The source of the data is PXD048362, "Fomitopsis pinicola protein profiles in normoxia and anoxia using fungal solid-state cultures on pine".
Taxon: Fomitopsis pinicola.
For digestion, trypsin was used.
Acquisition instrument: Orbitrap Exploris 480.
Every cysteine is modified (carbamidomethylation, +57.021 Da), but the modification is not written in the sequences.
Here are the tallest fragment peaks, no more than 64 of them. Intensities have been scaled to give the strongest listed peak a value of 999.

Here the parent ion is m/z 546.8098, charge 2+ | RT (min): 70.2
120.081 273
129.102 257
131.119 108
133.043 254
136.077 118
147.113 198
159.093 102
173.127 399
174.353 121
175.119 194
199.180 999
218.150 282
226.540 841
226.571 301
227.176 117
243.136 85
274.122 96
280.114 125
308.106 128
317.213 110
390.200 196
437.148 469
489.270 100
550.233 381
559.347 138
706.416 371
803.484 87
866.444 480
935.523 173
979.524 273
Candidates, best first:
- ILCFELVAK, probability 99%
Modified residues: only the fixed ones
Theoretical neutral mass: 1091.6049 Da
Bonds covered: 6 of 8
Neutral mass: 1091.605 Da
Order taken from the database: E5-V7
Peak identities:
m/z 120.081: immonium F
m/z 129.102: y1-H2O
m/z 133.043: immonium C(cam)
m/z 147.113: y1
m/z 199.180: a2
m/z 218.150: y2
m/z 227.176: b2
m/z 243.136: internal EL
m/z 274.122: internal LC
m/z 280.114: internal CF-CO
m/z 308.106: internal CF
m/z 390.200: internal FEL
m/z 437.148: internal CFE
m/z 489.270: internal FELV
m/z 550.233: internal LCFE
m/z 559.347: y5
m/z 706.416: y6
m/z 866.444: y7
m/z 979.524: y8